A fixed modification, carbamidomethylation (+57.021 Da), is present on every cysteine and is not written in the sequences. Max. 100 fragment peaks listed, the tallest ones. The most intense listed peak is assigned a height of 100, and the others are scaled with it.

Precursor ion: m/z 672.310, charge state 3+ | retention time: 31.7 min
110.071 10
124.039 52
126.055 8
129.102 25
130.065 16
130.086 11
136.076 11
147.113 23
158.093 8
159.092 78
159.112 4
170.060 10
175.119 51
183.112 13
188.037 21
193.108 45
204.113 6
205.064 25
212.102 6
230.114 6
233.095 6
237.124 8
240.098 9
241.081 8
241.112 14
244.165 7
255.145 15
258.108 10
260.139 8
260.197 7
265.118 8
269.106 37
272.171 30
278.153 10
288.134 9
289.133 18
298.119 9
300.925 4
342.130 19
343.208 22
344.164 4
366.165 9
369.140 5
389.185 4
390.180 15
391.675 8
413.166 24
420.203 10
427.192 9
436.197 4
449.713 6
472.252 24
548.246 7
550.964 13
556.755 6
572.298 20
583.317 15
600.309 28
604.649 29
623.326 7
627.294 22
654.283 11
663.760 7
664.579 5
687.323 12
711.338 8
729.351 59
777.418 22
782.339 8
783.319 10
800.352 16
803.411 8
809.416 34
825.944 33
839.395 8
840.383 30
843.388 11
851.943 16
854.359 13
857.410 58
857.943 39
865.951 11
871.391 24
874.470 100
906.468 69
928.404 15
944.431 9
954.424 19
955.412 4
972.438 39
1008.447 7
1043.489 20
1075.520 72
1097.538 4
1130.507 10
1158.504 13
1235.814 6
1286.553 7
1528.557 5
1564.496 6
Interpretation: QQREEEATWQEQEAPR, probability 99%
Modifications: none; Chemical formula: C83H127N27O32; Intensity explained: 35%; Bond coverage: 10 of 15; Protein match: [F-actin]-monooxygenase MICAL2 (MICAL2, O94851); Position in protein: 1074-1089; Protein's organism: Homo sapiens; Observed mass: 2013.908 Da
Marked peaks:
m/z 159.092: immonium W
m/z 729.351: y6
m/z 857.410: y7
m/z 175.119: y1
m/z 972.438: b8
m/z 840.383: y7-NH3
m/z 272.171: y2
m/z 600.309: y5
m/z 871.391: b7
m/z 472.252: y4
m/z 343.208: y3
m/z 1043.489: y8
m/z 954.424: b8-H2O
m/z 800.352: b6
m/z 255.145: y2-NH3
m/z 854.359: b7-NH3
m/z 843.388: a7
m/z 654.283: b5-NH3
m/z 420.203: y7-H2O^2+
m/z 783.319: b6-NH3
m/z 427.192: b7-H2O^2+
m/z 240.098: b2-NH3
m/z 782.339: b6-H2O
m/z 711.338: y6-H2O
m/z 839.395: y7-H2O
m/z 391.675: b6-H2O^2+
m/z 158.093: y1-NH3
m/z 436.197: b7^2+
m/z 955.412: b8-NH3

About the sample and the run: Derived from Homo sapiens. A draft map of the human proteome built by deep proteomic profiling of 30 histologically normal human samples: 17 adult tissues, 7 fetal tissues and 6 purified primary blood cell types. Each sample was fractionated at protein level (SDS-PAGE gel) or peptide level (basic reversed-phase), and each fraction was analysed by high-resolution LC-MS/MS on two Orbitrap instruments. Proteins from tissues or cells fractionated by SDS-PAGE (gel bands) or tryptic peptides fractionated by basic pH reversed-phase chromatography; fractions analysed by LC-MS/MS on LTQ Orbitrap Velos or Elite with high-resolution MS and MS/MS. Conditions of this sample: clinical group: histologically normal; time: adult; material: testis; extract: basic reversed-phase peptide fractionation; method: basic reversed-phase fractionation, LTQ Orbitrap Elite; fraction: 09. Proteolytic enzyme: trypsin. Fragmentation technique: HCD.